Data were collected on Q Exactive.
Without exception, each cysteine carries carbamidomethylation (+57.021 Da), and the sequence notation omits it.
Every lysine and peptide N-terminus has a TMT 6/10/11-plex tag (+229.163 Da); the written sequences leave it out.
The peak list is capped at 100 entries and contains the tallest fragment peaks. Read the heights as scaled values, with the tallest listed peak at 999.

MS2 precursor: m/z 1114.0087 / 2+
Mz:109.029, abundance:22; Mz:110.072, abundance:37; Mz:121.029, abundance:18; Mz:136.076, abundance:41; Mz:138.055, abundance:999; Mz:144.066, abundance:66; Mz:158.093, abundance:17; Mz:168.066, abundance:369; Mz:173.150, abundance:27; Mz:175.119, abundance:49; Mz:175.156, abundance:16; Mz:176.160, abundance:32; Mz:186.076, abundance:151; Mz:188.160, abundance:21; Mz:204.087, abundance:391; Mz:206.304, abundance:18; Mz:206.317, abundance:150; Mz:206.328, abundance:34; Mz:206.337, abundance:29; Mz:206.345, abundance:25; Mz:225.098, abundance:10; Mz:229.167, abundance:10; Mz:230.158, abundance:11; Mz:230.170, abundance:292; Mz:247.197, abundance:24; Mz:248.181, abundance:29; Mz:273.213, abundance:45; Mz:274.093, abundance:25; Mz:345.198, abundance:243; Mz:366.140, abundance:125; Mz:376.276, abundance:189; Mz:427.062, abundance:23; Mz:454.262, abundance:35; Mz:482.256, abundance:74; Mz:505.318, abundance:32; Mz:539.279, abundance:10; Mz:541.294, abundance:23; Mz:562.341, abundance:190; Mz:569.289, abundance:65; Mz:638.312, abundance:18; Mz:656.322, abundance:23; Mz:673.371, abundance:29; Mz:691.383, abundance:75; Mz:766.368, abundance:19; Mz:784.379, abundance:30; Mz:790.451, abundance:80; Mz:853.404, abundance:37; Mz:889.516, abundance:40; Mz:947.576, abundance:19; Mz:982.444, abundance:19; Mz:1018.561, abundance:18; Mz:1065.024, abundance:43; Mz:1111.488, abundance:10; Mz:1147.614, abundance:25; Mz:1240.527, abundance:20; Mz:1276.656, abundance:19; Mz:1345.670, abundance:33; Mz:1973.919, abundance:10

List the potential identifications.
DHSSQS(ph)EEEVVEGEK, 98%

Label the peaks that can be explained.
  230.17 intact tag
  345.20 b(1)
  562.34 y(3)
  376.28 y(1)
  790.45 y(5)
  691.38 y(4)
  482.26 b(2)
  569.29 b(3)
  1065.02 precursor-H3PO4^2
  889.52 y(6)
  853.40 b(6)-H3PO4
  110.07 imm. H
  454.26 a(2)
  1345.67 y(10)-H3PO4
  505.32 y(2)
  784.38 b(5)
  673.37 y(4)-H2O
  1147.61 y(8)
  656.32 b(4)
  541.29 a(3)
  1240.53 b(9)-H3PO4
  766.37 b(5)-H2O
  1276.66 y(9)
  982.44 b(7)-H3PO4
  1018.56 y(7)
  638.31 b(4)-H2O
  1111.49 b(8)-H3PO4

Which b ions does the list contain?
b1, b2, b3, b4 and b5.

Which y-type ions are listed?
y1, y2, y3, y4, y5, y6, y7, y8 and y9.

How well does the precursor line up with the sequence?
The mass error is -3.0 ppm, as the calculated m/z is 1114.0120.

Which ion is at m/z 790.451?
At m/z 790.451: y(5), corresponding to the last 5 residues (VEGEK), charge 1+.